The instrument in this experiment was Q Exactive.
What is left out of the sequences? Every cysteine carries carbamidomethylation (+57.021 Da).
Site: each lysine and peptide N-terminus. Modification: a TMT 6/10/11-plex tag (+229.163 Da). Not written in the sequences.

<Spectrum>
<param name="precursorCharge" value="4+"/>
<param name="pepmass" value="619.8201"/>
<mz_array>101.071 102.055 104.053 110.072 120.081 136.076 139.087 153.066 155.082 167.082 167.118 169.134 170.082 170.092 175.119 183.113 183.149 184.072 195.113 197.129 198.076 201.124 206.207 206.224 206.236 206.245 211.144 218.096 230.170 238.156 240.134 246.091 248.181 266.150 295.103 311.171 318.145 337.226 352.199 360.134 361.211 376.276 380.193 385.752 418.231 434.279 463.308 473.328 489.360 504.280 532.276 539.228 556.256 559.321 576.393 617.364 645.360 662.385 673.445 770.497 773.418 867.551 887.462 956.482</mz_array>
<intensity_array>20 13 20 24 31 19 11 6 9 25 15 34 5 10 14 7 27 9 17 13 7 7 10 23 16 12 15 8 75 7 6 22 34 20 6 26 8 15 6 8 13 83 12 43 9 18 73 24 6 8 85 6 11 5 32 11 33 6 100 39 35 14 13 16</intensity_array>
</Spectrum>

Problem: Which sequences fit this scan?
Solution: MGNLQNS[+79.9663]PVNMNPPPLSK (confident)

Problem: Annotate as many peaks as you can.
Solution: 101.071 (immonium Q); 104.053 (immonium M); 167.118 (internal-PP-CO); 169.134 (internal-PV-CO); 183.113 (internal-LS-H2O); 183.149 (internal-PL-CO); 195.113 (internal-PP); 197.129 (internal-PV); 201.124 (internal-LS); 211.144 (internal-PL); 218.096 (internal-NM-CO); 230.170 (intact tag); 246.091 (internal-NM); 311.171 (internal-PVN); 337.226 (y4 2+); 360.134 (internal-NMN); 361.211 (b1); 376.276 (y1); 385.752 (y5 2+); 418.231 (b2); 434.279 (y6 2+); 463.308 (y2); 504.280 (a3); 532.276 (b3); 556.256 (internal-PVNMN); 576.393 (y3); 617.364 (a4); 645.360 (b4); 673.445 (y4); 770.497 (y5); 773.418 (b5); 867.551 (y6); 887.462 (b6); 956.482 (b7-H3PO4)